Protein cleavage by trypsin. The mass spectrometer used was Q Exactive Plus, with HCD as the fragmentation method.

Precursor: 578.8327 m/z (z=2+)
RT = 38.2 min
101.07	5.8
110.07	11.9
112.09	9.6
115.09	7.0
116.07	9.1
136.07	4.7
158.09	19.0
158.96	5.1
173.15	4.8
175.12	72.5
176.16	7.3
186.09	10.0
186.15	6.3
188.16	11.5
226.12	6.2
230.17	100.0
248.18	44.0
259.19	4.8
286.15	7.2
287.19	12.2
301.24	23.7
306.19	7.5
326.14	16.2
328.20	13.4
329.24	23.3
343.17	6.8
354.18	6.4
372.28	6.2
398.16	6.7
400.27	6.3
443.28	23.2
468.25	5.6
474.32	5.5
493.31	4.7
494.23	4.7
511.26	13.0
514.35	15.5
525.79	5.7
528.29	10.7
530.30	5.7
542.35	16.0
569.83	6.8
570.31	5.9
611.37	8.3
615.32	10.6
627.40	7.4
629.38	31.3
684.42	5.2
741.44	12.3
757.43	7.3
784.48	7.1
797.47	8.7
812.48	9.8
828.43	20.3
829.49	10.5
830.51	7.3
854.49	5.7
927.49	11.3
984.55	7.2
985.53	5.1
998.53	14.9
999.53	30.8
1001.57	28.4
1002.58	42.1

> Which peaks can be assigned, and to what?
tag ion at 230.17; y1 at 175.12; b4 at 629.38; a1 at 301.24; b1 at 329.24; b2 at 443.28; y8 at 828.43; y1-NH3 at 158.09; b3 at 542.35; a3 at 514.35; y5-NH3 at 511.26; y5 at 528.29; y6 at 615.32; immonium R-NH3 at 112.09; b6 at 797.47; b4-H2O at 611.37; y2-NH3 at 286.15; p-H2O^2 at 569.83; y3-NH3 at 343.17; internal PAGQ at 354.18; internal PAG at 226.12; p-NH3^2 at 570.31; immonium Q at 101.07; b7 at 854.49

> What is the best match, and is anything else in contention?
(tmt)-VNVSPAGQR (confidence 0.99)

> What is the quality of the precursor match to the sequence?
The error is -4.7 ppm, given a calculated m/z of 578.8354.

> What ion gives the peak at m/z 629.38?
m/z 629.38: b4, the first 4 residues (VNVS), charge 1+.

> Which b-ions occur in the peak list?
b1, b2, b3, b4, b6 and b7.

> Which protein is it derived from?
Zinc finger protein 276 (Znf276, Q8CE64), residues 158 to 166.